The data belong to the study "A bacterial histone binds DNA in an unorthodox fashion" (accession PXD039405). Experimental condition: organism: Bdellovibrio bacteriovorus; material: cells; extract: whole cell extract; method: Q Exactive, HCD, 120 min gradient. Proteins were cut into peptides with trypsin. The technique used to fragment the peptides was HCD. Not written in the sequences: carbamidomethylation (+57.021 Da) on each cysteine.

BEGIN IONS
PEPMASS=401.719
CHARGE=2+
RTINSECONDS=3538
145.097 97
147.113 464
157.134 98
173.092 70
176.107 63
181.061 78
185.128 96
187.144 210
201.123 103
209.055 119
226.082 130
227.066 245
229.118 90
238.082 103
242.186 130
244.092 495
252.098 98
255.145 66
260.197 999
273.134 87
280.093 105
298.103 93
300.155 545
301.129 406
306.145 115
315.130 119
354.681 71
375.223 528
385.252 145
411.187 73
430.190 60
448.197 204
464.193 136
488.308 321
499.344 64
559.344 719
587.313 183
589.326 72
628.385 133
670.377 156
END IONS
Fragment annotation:
| m/z | ion |
|---|---|
| 147.113 | y1 |
| 260.197 | y2 |
| 375.223 | y3 |
| 488.308 | y4 |
| 559.344 | y5 |
| 244.092 | b2 |
| 315.130 | b3 |
| 242.186 | y2-H2O |
| 670.377 | y6-NH3 |
| 226.082 | b2-H2O |
| 227.066 | b2-NH3 |
| 298.103 | b3-NH3 |
| 411.187 | b4-NH3 |
| 157.134 | int AI-CO |
| 185.128 | int AI |
| 201.123 | int ID-CO |
| 229.118 | int ID |
| 300.155 | int AID |
Proposed peptide: DQAIDLK - very strong
PTMs: none; Theoretical neutral mass: 801.4232 Da; Matched intensity: 67%; Organism: Bdellovibrio bacteriovorus